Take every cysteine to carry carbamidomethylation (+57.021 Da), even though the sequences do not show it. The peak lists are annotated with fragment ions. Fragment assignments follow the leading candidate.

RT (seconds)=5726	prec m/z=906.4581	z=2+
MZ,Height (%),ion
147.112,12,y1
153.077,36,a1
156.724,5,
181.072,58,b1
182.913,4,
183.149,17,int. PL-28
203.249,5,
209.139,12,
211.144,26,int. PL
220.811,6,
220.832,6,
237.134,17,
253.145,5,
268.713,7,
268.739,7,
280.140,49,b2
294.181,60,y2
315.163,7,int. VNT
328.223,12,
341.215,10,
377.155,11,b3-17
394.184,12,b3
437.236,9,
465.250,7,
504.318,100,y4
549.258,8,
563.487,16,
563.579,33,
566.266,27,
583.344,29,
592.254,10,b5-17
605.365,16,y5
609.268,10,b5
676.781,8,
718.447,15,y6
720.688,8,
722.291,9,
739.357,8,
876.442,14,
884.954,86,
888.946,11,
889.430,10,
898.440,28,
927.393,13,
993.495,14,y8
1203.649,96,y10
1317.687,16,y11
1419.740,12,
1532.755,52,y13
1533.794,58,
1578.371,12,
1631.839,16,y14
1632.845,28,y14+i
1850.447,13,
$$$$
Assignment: (+43.01)-HVNTNPLCDLTPIFK (confident, 99%)
Molecular formula: C80H126N22O24S
From protein: Nuclear pore complex protein Nup50 (NUP50, Q9UKX7)
Protein positions: 174-188
Species: Homo sapiens
Precursor neutral mass: 1810.902 Da

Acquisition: Species sampled: Homo sapiens. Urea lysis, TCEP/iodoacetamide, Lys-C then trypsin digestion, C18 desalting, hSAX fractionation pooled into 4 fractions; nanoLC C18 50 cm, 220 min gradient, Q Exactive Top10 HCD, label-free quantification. The sample: strain: NB4; material: cells; medium: RPMI-1640; method: label-free nanoLC-MS/MS, Q Exactive, Top10 HCD. The digestion used trypsin. Frag. method: HCD.